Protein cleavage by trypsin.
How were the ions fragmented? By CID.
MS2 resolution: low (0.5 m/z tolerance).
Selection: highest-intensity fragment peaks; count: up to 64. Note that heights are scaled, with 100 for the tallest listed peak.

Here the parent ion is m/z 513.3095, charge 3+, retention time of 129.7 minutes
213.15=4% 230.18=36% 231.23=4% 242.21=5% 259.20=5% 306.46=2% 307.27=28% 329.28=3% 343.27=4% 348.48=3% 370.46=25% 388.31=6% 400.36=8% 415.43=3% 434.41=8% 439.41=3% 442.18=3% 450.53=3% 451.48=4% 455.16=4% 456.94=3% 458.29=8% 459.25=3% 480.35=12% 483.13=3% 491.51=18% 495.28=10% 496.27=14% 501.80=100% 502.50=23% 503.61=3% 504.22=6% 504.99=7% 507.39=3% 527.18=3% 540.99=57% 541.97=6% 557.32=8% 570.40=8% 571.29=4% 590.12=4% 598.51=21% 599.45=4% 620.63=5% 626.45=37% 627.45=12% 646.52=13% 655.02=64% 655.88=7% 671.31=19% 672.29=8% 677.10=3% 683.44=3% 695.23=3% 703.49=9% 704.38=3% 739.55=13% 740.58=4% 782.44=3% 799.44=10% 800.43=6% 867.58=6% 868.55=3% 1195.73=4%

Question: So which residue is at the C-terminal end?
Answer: It is asparagine (N).

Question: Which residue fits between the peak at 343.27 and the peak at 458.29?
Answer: Observed 115.02, residue mass 115.03, matched to aspartate (D).

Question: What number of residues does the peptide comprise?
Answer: It contains 12 residues.

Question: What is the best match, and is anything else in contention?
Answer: [TMT6plex]-VALILQNVDLPN
Certainty: almost certain

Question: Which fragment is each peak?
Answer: 230.18 -> y2, 343.27 -> y3, 458.29 -> y4, 557.32 -> y5, 671.31 -> y6, 799.44 -> y7, 329.28 -> b1, 400.36 -> b2, 626.45 -> b4, 739.55 -> b5, 370.46 -> b5++, 867.58 -> b6, 434.41 -> b6++, 491.51 -> b7++, 540.99 -> b8++, 1195.73 -> b9, 655.02 -> b10++, 703.49 -> b11++, 213.15 -> y2-NH3, 782.44 -> y7-NH3, 598.51 -> b9++ or a4, 459.25 -> y4 isotope, 627.45 -> b4 isotope, 672.29 -> y6 isotope, 740.58 -> b5 isotope, 800.43 -> y7 isotope, 868.55 -> b6 isotope

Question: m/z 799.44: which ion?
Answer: The ion at m/z 799.44 is y7, corresponding to the last 7 residues (QNVDLPN), charge 1+.